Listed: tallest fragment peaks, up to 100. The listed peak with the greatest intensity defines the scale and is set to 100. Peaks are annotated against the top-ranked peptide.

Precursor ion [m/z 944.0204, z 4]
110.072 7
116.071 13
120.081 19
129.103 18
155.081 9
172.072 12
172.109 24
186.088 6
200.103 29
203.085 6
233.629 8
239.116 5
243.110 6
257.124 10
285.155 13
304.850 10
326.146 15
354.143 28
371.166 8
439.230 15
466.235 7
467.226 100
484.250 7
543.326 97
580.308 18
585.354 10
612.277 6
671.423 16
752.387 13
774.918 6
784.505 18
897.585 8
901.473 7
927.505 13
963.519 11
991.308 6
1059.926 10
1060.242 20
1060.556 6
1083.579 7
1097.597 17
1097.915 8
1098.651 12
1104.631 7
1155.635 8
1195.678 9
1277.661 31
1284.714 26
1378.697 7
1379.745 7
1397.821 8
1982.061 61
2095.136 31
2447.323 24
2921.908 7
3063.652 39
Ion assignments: 543.326 [y5]; 671.423 [y6 +K]; 784.505 [y7 +L]; 897.585 [y8 +I]; 1098.651 [y10 +SN]; 585.354 [y11++ +A]; 1284.714 [y12 +D]; 1397.821 [y13 +I]; 927.505 [y19++]; 1982.061 [y21 +GA]; 2095.136 [y22 +I]; 1104.631 [y23++ +L]; 3063.652 [y30]; 200.103 [b2 +QA]; 257.124 [b3 +G]; 371.166 [b4 +N]; 484.250 [b5 +I]; 239.116 [b3-H2O]; 354.143 [b4-NH3]; 466.235 [b5-H2O]; 467.226 [b5-NH3]; 580.308 [b6-NH3]; 774.918 [b14-NH3++]; 172.109 [a2]; 172.072 [int. GN]; 186.088 [int. GAG]; 243.110 [int. AGN]; 285.155 [int. GNI]; 110.072 [immonium H]; 120.081 [immonium F]
Candidate peptides:
1. QAGNIILFIDELHTLIGAGGAE(+14.02)GAIDASNILKPSLAR - 35%
Observed mass: 3772.052 Da

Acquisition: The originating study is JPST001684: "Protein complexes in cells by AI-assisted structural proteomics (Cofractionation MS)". Sample species: Bacillus subtilis subsp. subtilis str. 168. Recorded for this sample: strain: 168. Cleavage enzyme: trypsin. Instrument used: Q Exactive.